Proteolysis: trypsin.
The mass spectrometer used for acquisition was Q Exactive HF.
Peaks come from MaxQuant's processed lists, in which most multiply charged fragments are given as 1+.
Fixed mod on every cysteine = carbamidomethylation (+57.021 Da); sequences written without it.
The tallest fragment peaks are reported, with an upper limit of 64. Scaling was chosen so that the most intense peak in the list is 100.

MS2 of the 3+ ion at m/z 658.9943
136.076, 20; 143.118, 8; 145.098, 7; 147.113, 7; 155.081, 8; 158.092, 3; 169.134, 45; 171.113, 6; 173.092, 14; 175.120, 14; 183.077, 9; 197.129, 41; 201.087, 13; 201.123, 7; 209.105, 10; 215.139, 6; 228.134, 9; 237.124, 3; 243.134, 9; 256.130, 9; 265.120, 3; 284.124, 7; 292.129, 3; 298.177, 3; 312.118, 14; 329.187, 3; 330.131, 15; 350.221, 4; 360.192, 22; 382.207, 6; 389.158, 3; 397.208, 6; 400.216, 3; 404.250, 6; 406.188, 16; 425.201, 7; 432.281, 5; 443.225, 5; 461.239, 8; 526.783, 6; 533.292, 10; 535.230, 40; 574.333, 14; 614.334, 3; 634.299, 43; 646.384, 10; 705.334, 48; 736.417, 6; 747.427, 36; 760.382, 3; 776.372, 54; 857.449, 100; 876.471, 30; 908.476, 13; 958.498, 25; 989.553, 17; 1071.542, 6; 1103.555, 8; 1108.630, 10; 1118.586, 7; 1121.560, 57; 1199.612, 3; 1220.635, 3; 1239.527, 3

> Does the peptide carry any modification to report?
No.

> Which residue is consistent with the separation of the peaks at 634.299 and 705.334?
A gap of 71.035 fits alanine (A), residue mass 71.037.

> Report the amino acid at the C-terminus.
The residue is arginine (R).

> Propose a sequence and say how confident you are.
#1 ATTLVHLGDYQAAVECAR (confident)

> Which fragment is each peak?
y7 (776.372); y6 (705.334); y5 (634.299); y4 (535.230); Y immonium (136.076); y3 (406.188); b2 (173.092); y1 (175.120); b9 (908.476); b3-H2O (256.130); b2-H2O (155.081); a2 (145.098); b10 (1071.542); LVH internal (350.221); y3-NH3 (389.158); b11 (1199.612); y1-NH3 (158.092)